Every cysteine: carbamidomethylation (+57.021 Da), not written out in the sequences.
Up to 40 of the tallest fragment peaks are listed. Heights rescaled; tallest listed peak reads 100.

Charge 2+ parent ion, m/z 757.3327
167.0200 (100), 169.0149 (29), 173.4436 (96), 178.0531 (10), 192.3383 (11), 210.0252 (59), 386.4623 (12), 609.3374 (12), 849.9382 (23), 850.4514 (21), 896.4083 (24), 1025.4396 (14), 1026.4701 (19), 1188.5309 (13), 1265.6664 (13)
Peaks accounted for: 609.3374 -> y5, 896.4083 -> y8 +N[Deamidated]GD, 1025.4396 -> y9 +E, 1188.5309 -> y10 +Y
Match: NPNYEN[Deamidated]GDSLSFR (0.85)
Modifications: deamidation on N6 | Elemental formula: C64H92N18O25 | Calculated mass: 1512.6481 Da | Share of listed intensity explained: 14% | Bond coverage: 4 of 12 | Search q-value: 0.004 | Source protein: TBC1 domain family, member 19 (Tbc1d19, Q8VDV7) | Measured neutral mass: 1512.651 Da

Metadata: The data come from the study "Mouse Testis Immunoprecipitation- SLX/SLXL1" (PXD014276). The sample derives from Mus musculus. Immunoprecipitation of SLX/SLXL1 from mouse testis lysate followed by mass spectrometry. Testes from wild type, Slx knockout, Slxl1 knockout and double knockout males were compared to identify interacting proteins. Sample conditions: material: testis lysate; treatment: SLX/SLXL1 antibody immunoprecipitation. The enzyme used for digestion was trypsin. MS2 fragmentation method: HCD.